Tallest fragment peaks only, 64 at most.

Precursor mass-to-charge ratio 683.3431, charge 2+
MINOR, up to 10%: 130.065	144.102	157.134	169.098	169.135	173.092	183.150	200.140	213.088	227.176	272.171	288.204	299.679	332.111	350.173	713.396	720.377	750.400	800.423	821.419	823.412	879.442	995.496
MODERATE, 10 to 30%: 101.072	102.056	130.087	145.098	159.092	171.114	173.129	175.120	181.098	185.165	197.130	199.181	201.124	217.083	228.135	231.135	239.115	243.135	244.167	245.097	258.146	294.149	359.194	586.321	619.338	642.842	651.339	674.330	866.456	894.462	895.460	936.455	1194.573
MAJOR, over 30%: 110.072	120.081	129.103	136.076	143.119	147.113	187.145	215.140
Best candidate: M[+15.9949]PELETLEIM[+15.9949]K
Confidence: 40%
Peak assignments: 147.113 y1, 294.149 y2, 245.097 b2, 129.103 y1-H2O, 130.087 y1-NH3, 181.098 b2-CH4SO, 651.339 precursor-CH4SO^2+, 674.330 precursor-H2O^2+, 102.056 E immonium

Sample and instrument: The sample originates from Homo sapiens. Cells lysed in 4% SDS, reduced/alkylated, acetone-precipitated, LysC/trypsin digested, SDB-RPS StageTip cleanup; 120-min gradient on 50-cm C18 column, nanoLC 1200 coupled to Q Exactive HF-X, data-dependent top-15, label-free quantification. Sample conditions: strain: U-2 OS; material: cells. Digestion was done with trypsin. Dissociation method: HCD.